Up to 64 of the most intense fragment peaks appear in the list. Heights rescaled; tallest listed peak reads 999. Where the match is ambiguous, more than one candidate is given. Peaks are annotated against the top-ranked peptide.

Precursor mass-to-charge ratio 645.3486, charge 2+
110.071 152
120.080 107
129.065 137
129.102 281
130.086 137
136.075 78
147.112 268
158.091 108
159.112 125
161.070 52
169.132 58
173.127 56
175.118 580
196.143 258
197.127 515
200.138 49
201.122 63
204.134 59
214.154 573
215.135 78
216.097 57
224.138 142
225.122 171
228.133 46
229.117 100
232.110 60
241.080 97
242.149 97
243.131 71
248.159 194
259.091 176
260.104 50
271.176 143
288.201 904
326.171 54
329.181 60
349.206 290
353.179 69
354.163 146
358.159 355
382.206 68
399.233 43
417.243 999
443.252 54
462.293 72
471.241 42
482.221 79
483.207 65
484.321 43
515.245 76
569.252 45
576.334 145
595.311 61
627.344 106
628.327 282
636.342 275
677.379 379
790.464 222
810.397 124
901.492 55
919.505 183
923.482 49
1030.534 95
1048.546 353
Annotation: 147.11 = y_1+, 248.16 = y_2+, 349.21 = y_3+, 462.29 = y_4+, 576.33 = y_5+, 677.38 = y_6+, 790.46 = y_7+, 919.51 = y_8+, 1048.55 = y_9+, 242.15 = b_2+, 129.10 = y_1-H2O+, 130.09 = y_1-NH3+, 901.49 = y_8-H2O+, 1030.53 = y_9-H2O+, 224.14 = b_2-H2O+, 225.12 = b_2-NH3+, 353.18 = b_3-H2O+, 354.16 = b_3-NH3+, 482.22 = b_4-H2O+, 483.21 = b_4-NH3+, 595.31 = b_5-H2O+, 810.40 = b_7-H2O+, 923.48 = b_8-H2O+, 214.15 = a_2+, 636.34 = parent-H2O++, 329.18 = internal LTN
Sequence: QIEELTNITTK
Conf.: confident, 99%
Runners-up: n/a
PTMs: none
Elemental formula: C55H96N14O21
Calculated mass: 1288.6874 Da
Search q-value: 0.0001
Precursor neutral mass: 1288.683 Da

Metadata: Proteins were proteolysed with trypsin. Mass spectrometer: Orbitrap Exploris 480. Fragmentation method: HCD.